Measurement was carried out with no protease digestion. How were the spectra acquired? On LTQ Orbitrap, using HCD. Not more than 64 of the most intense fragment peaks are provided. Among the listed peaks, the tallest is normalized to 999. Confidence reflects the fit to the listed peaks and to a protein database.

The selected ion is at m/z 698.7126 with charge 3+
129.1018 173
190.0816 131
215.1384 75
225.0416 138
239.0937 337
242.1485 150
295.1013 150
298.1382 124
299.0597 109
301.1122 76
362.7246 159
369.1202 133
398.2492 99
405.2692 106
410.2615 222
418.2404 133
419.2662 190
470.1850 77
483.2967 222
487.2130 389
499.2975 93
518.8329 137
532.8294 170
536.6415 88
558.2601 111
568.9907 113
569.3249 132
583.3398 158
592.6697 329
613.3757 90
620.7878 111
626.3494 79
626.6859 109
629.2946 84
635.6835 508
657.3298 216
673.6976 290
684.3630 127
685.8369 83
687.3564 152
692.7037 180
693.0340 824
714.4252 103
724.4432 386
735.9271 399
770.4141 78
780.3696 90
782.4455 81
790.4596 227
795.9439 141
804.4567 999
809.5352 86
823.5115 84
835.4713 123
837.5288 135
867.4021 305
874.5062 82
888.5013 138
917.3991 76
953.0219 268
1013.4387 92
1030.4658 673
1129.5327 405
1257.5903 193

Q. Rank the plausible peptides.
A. IQRTPKIQVYSRHPAENG, 99%

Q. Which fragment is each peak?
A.
y2 190.0816
y5 487.2130
y7 780.3696
y8 867.4021
y9 1030.4658
y10 1129.5327
y11 1257.5903
y11 2+ 629.2946
y12 2+ 685.8369
b2 242.1485
b3 398.2492
b4 499.2975
b6 724.4432
b6 2+ 362.7246
b7 837.5288
b7 2+ 419.2662
b8 2+ 483.2967
b9 2+ 532.8294
b12 2+ 735.9271
b13 2+ 804.4567
b15 2+ 888.5013
b16 2+ 953.0219
y3-H2O 301.1122
y5-NH3 470.1850
y9-NH3 1013.4387
y11-NH3 2+ 620.7878
b7-H2O 2+ 410.2615
b13-NH3 2+ 795.9439
a7 809.5352
prec-H2O 3+ 692.7037
prec-NH3 3+ 693.0340
internal PAE 298.1382

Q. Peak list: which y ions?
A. y2, y5, y7, y8, y9, y10, y11 and y12.

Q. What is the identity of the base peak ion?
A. m/z 804.4567: b13 2+, the first 13 residues (IQRTPKIQVYSRH), charge 2+.

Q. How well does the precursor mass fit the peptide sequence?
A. From the calculated m/z, 698.7116, an error of +1.4 ppm follows.